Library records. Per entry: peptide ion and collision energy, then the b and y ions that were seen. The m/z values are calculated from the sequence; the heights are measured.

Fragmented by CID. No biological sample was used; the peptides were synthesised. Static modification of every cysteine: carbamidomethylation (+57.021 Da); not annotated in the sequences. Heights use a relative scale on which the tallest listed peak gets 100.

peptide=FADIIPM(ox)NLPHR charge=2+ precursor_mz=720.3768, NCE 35
peak 219.11 1.0 "b2+"
peak 312.18 0.4 "y2+"
peak 334.14 8.9 "b3+"
peak 392.20 0.5 "y6++"
peak 409.23 14.4 "y3+"
peak 440.73 5.5 "y7++"
peak 447.22 17.8 "b4+"
peak 497.27 3.3 "y8++"
peak 522.31 1.6 "y4+"
peak 553.81 2.8 "y9++"
peak 560.31 24.3 "b5+"
peak 611.32 5.0 "y10++"
peak 633.32 0.6 "b11++"
peak 636.36 1.2 "y5+"
peak 646.84 1.9 "y11++"
peak 657.36 0.9 "b6+"
peak 783.39 1.4 "y6+"
peak 804.40 1.0 "b7+"
peak 880.45 100.0 "y7+"
peak 918.44 1.1 "b8+"
peak 993.53 13.0 "y8+"
peak 1031.52 8.9 "b9+"
peak 1106.61 0.8 "y9+"
peak 1128.58 0.7 "b10+"
peak 1221.64 0.7 "y10+"
peak 1265.63 1.6 "b11+"
peak 1292.68 0.7 "y11+"

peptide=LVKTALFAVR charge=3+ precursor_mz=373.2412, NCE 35
peak 171.13 0.4 "b3++"
peak 173.12 7.5 "y3++"
peak 175.12 3.9 "y1+"
peak 213.16 17.0 "b2+"
peak 221.65 0.1 "b4++"
peak 246.65 73.1 "y4++"
peak 257.17 1.3 "b5++"
peak 274.19 31.4 "y2+"
peak 303.19 10.0 "y5++"
peak 313.72 45.8 "b6++"
peak 338.71 0.4 "y6++"
peak 341.25 1.1 "b3+"
peak 345.22 94.0 "y3+"
peak 387.25 19.4 "b7++"
peak 389.23 0.3 "y7++"
peak 422.77 10.0 "b8++"
peak 442.30 0.9 "b4+"
peak 453.28 100.0 "y8++"
peak 472.30 0.7 "b9++"
peak 492.29 78.4 "y4+"
peak 502.82 36.7 "y9++"
peak 513.34 13.1 "b5+"
peak 605.38 1.3 "y5+"
peak 626.42 41.8 "b6+"
peak 676.41 0.4 "y6+"
peak 773.49 4.3 "b7+"
peak 777.46 2.4 "y7+"
peak 844.53 0.3 "b8+"

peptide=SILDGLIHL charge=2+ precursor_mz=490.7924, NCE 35
peak 132.10 0.1 "y1+"
peak 201.12 31.7 "b2+"
peak 269.16 11.1 "y2+"
peak 276.68 0.2 "y5++"
peak 314.21 11.3 "b3+"
peak 334.19 0.2 "y6++"
peak 382.24 9.0 "y3+"
peak 390.73 13.5 "y7++"
peak 425.25 16.2 "b8++"
peak 429.23 8.6 "b4+"
peak 447.28 3.0 "y8++"
peak 495.33 0.1 "y4+"
peak 552.35 13.0 "y5+"
peak 599.34 4.7 "b6+"
peak 667.38 29.9 "y6+"
peak 712.42 4.5 "b7+"
peak 780.46 100.0 "y7+"
peak 849.48 5.5 "b8+"
peak 893.55 0.1 "y8+"

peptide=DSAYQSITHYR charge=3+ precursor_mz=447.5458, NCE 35
peak 169.59 0.4 "y2++"
peak 175.12 2.5 "y1+"
peak 203.07 1.5 "b2+"
peak 238.12 0.8 "y3++"
peak 274.10 3.0 "b3+"
peak 288.65 0.9 "y4++"
peak 338.18 1.2 "y2+"
peak 345.19 1.1 "y5++"
peak 388.71 4.6 "y6++"
peak 437.17 2.0 "b4+"
peak 452.74 2.1 "y7++"
peak 475.24 1.2 "y3+"
peak 502.23 0.1 "b9++"
peak 534.27 100.0 "y8++"
peak 565.23 0.5 "b5+"
peak 569.79 16.0 "y9++"
peak 576.29 2.3 "y4+"
peak 583.76 0.1 "b10++"
peak 613.30 2.7 "y10++"
peak 652.26 0.3 "b6+"
peak 689.37 0.8 "y5+"
peak 765.34 0.1 "b7+"
peak 776.40 1.2 "y6+"
peak 866.39 0.1 "b8+"
peak 904.46 0.1 "y7+"

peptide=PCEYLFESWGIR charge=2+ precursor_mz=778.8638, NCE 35
peak 258.09 13.9 "b2+"
peak 288.20 3.0 "y2+"
peak 345.22 12.4 "y3+"
peak 374.19 0.2 "y6++"
peak 387.13 25.3 "b3+"
peak 504.27 0.6 "y8++"
peak 531.30 17.6 "y4+"
peak 550.20 25.1 "b4+"
peak 585.80 0.6 "y9++"
peak 618.34 51.6 "y5+"
peak 650.32 1.8 "y10++"
peak 663.28 28.3 "b5+"
peak 730.34 14.2 "y11++"
peak 747.38 49.7 "y6+"
peak 810.35 14.5 "b6+"
peak 894.45 100.0 "y7+"
peak 939.39 21.0 "b7+"
peak 1007.53 53.3 "y8+"
peak 1026.42 7.5 "b8+"
peak 1170.59 42.8 "y9+"
peak 1212.50 5.6 "b9+"
peak 1269.52 4.2 "b10+"
peak 1299.64 47.0 "y10+"
peak 1382.61 4.2 "b11+"
peak 1459.67 6.8 "y11+"

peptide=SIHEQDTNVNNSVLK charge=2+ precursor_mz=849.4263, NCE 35
peak 260.20 1.8 "y2+"
peak 338.18 6.2 "b3+"
peak 359.27 1.2 "y3+"
peak 387.23 0.2 "y7++"
peak 406.18 0.2 "b7++"
peak 444.25 0.3 "y8++"
peak 446.30 2.6 "y4+"
peak 463.20 0.4 "b8++"
peak 467.22 7.9 "b4+"
peak 512.74 0.9 "b9++"
peak 560.34 5.2 "y5+"
peak 569.76 0.6 "b10++"
peak 595.28 7.2 "b5+"
peak 616.32 0.4 "y11++"
peak 626.78 0.6 "b11++"
peak 670.30 3.5 "b12++"
peak 674.38 17.3 "y6+"
peak 680.84 1.8 "y12++"
peak 710.31 14.2 "b6+"
peak 719.83 1.2 "b13++"
peak 749.37 100.0 "y13++"
peak 773.45 7.6 "y7+"
peak 776.37 3.9 "b14++"
peak 805.91 3.8 "y14++"
peak 811.36 6.2 "b7+"
peak 887.49 7.3 "y8+"
peak 925.40 4.7 "b8+"
peak 988.54 20.9 "y9+"
peak 1024.47 13.9 "b9+"
peak 1103.57 19.2 "y10+"
peak 1138.51 3.1 "b10+"
peak 1231.63 21.2 "y11+"
peak 1252.56 4.2 "b11+"
peak 1339.59 2.0 "b12+"
peak 1360.67 20.9 "y12+"
peak 1438.66 3.9 "b13+"
peak 1497.73 1.0 "y13+"
peak 1551.74 5.2 "b14+"

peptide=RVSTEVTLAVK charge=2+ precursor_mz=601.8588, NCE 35
peak 246.18 18.8 "y2+"
peak 256.18 1.1 "b2+"
peak 266.18 0.1 "y5++"
peak 287.15 0.3 "b5++"
peak 317.22 14.4 "y3+"
peak 336.69 1.2 "b6++"
peak 343.21 1.0 "b3+"
peak 380.23 0.1 "y7++"
peak 387.21 13.0 "b7++"
peak 430.30 10.9 "y4+"
peak 443.75 17.0 "b8++"
peak 444.26 17.0 "b4+"
peak 474.27 0.4 "y9++"
peak 479.27 21.1 "b9++"
peak 523.81 0.8 "y10++"
peak 528.81 1.8 "b10++"
peak 531.35 8.2 "y5+"
peak 573.30 20.0 "b5+"
peak 630.42 8.9 "y6+"
peak 672.37 17.1 "b6+"
peak 759.46 1.0 "y7+"
peak 773.42 35.0 "b7+"
peak 860.51 1.1 "y8+"
peak 886.50 32.9 "b8+"
peak 947.54 3.1 "y9+"
peak 957.54 100.0 "b9+"
peak 1046.61 4.1 "y10+"
peak 1056.60 65.5 "b10+"

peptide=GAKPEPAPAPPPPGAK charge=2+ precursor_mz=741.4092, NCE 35
peak 218.15 0.7 "y2+"
peak 257.16 5.3 "b3+"
peak 275.17 3.9 "y3+"
peak 354.21 3.3 "b4+"
peak 372.22 6.1 "y4+"
peak 410.22 2.8 "b9++"
peak 416.24 13.1 "y9++"
peak 469.28 8.3 "y5+"
peak 483.26 17.2 "b5+"
peak 500.28 15.9 "y11++"
peak 507.27 5.9 "b11++"
peak 555.80 11.1 "b12++"
peak 566.33 11.5 "y6+"
peak 580.31 8.1 "b6+"
peak 604.33 5.2 "b13++"
peak 613.33 36.9 "y13++"
peak 632.84 25.6 "b14++"
peak 651.35 22.9 "b7+"
peak 663.38 39.8 "y7+"
peak 668.36 35.2 "b15++"
peak 677.38 100.0 "y14++"
peak 712.90 8.7 "y15++"
peak 734.42 6.2 "y8+"
peak 819.44 15.6 "b9+"
peak 831.47 23.3 "y9+"
peak 902.51 8.1 "y10+"
peak 916.49 5.8 "b10+"
peak 999.56 49.9 "y11+"
peak 1013.54 10.8 "b11+"
peak 1110.59 6.0 "b12+"
peak 1128.60 4.3 "y12+"
peak 1207.65 3.4 "b13+"
peak 1225.66 88.2 "y13+"
peak 1264.67 0.6 "b14+"
peak 1335.71 6.8 "b15+"
peak 1353.75 4.4 "y14+"

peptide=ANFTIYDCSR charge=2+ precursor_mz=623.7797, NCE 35
peak 175.12 0.1 "y1+"
peak 186.09 1.9 "b2+"
peak 262.15 2.2 "y2+"
peak 333.16 7.0 "b3+"
peak 407.18 0.4 "y6++"
peak 422.18 7.1 "y3+"
peak 434.20 8.5 "b4+"
peak 457.71 0.5 "y7++"
peak 531.24 16.4 "y8++"
peak 537.21 21.6 "y4+"
peak 547.29 20.6 "b5+"
peak 588.26 2.1 "y9++"
peak 700.27 100.0 "y5+"
peak 710.35 5.1 "b6+"
peak 813.36 29.7 "y6+"
peak 825.38 3.2 "b7+"
peak 914.40 27.3 "y7+"
peak 985.41 1.5 "b8+"
peak 1061.47 11.4 "y8+"
peak 1072.44 1.3 "b9+"
peak 1175.52 0.1 "y9+"

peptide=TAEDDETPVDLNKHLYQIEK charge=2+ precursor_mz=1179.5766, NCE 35
peak 389.24 6.5 "y3+"
peak 417.16 1.8 "b4+"
peak 517.30 7.5 "y4+"
peak 532.19 5.5 "b5+"
peak 643.37 7.5 "y10++"
peak 661.23 6.9 "b6+"
peak 680.36 26.0 "y5+"
peak 750.41 0.8 "y12++"
peak 762.28 18.0 "b7+"
peak 783.36 4.4 "b14++"
peak 793.45 18.9 "y6+"
peak 798.94 21.7 "y13++"
peak 839.90 3.1 "b15++"
peak 849.46 25.1 "y14++"
peak 859.33 0.6 "b8+"
peak 913.99 24.0 "y15++"
peak 921.43 6.0 "b16++"
peak 930.50 50.1 "y7+"
peak 958.40 6.9 "b9+"
peak 971.50 37.7 "y16++"
peak 985.46 20.0 "b17++"
peak 1029.01 17.7 "y17++"
peak 1058.60 14.9 "y8+"
peak 1073.43 16.7 "b10+"
peak 1093.53 13.3 "y18++"
peak 1129.05 2.0 "y19++"
peak 1172.64 1.0 "y9+"
peak 1186.51 2.2 "b11+"
peak 1285.73 83.9 "y10+"
peak 1300.55 4.3 "b12+"
peak 1400.75 31.1 "y11+"
peak 1428.65 4.1 "b13+"
peak 1499.82 3.0 "y12+"
peak 1565.71 1.5 "b14+"
peak 1596.87 100.0 "y13+"
peak 1678.79 20.8 "b15+"
peak 1697.92 14.8 "y14+"
peak 1826.96 2.0 "y15+"
peak 1841.86 14.1 "b16+"
peak 1941.99 0.8 "y16+"
peak 1969.91 5.8 "b17+"

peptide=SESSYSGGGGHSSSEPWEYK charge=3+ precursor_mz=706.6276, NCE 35
peak 217.08 3.7 "b2+"
peak 220.11 0.1 "y3++"
peak 304.11 1.4 "b3+"
peak 310.18 1.3 "y2+"
peak 313.15 0.1 "y4++"
peak 361.68 0.4 "y5++"
peak 391.15 0.6 "b4+"
peak 426.20 0.3 "y6++"
peak 439.22 0.3 "y3+"
peak 469.72 0.5 "y7++"
peak 503.70 0.5 "b11++"
peak 513.23 0.9 "y8++"
peak 547.21 0.4 "b12++"
peak 554.21 1.5 "b5+"
peak 556.75 0.5 "y9++"
peak 625.28 1.0 "y10++"
peak 625.30 1.0 "y4+"
peak 634.24 0.4 "b14++"
peak 641.24 1.2 "b6+"
peak 653.79 1.8 "y11++"
peak 682.30 3.5 "y12++"
peak 698.26 3.0 "b7+"
peak 698.77 3.0 "b15++"
peak 710.81 0.2 "y13++"
peak 722.35 3.1 "y5+"
peak 739.32 15.0 "y14++"
peak 747.29 0.3 "b16++"
peak 782.84 35.7 "y15++"
peak 812.31 0.3 "b9+"
peak 840.33 0.5 "b17++"
peak 851.39 1.0 "y6+"
peak 864.37 18.9 "y16++"
peak 869.33 0.5 "b10+"
peak 904.85 1.5 "b18++"
peak 907.88 20.0 "y17++"
peak 938.43 1.7 "y7+"
peak 951.40 100.0 "y18++"
peak 986.39 0.9 "b19++"
peak 1006.39 0.5 "b11+"
peak 1015.92 0.5 "y19++"
peak 1025.46 0.9 "y8+"
peak 1093.42 0.2 "b12+"
peak 1112.49 1.0 "y9+"
peak 1180.45 0.4 "b13+"
peak 1249.55 0.2 "y10+"
peak 1267.48 0.4 "b14+"
peak 1306.57 0.1 "y11+"
peak 1363.59 0.1 "y12+"
peak 1396.52 0.1 "b15+"
peak 1477.63 0.1 "y14+"
peak 1564.67 0.1 "y15+"